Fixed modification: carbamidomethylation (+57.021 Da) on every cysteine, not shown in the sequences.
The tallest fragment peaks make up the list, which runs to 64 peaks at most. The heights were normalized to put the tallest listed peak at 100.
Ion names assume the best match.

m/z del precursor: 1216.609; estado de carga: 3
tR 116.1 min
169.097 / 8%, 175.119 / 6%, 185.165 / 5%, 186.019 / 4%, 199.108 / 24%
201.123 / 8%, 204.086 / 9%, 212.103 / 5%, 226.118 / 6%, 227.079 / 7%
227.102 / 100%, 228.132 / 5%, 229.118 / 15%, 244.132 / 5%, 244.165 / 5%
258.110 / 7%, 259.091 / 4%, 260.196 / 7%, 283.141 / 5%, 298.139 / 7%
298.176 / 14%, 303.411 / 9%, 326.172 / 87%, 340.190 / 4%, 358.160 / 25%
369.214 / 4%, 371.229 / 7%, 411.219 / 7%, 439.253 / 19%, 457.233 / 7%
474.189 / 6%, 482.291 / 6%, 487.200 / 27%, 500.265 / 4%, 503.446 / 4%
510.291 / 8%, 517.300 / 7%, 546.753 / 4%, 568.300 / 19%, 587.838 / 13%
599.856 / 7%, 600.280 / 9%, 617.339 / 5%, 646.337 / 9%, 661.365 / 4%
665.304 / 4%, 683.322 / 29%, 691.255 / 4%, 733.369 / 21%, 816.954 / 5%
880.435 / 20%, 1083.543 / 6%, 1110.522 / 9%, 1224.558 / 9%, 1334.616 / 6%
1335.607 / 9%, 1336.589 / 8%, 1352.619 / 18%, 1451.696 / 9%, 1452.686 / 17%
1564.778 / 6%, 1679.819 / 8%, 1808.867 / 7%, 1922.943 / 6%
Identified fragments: 212.10 [b3-H2O], 226.12 [internal GPA], 260.20 [y2], 298.14 [internal APE], 326.17 [internal PEV], 358.16 [internal LED], 371.23 [y3-H2O], 411.22 [internal LAPE], 439.25 [internal PEVL], 500.27 [y4-NH3], 517.30 [y4], 546.75 [y9-H2O 2+], 646.34 [y5], 683.32 [internal PEVLED], 733.37 [y6], 880.44 [y7], 1110.52 [y9], 1224.56 [y10], 1334.62 [y11-H2O], 1335.61 [y11-NH3], 1352.62 [y11], 1451.70 [y12], 1564.78 [y13], 1679.82 [y14], 1808.87 [y15]
Best match: AASGPAM[Oxidation]GKTNSKLAPEVLEDLVQNTEFSEQELK
Est. probability: 0.90
PTMs: oxidation on M7; Intensity explained: 46%; Cleavages seen: 12 of 33; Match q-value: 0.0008; Taxon: Felis catus; Observed mass: 3646.805 Da; Order taken from the database: A1-L19, T26-E27, Q31-E32, L33-K34

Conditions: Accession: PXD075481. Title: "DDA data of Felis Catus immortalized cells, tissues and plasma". Sample: Felis catus. Resource study building a PeptideAtlas of the domestic cat proteome from immortalized feline cell lines, several tissues and serum using DDA proteomics. Tissues come from a single healthy cat, acquired as technical replicate runs; the aim is identification coverage, not comparison between groups. Conditions of this sample: material: brain tissue; health: healthy. Digestion: trypsin. Run on Q Exactive HF, fragmented with HCD.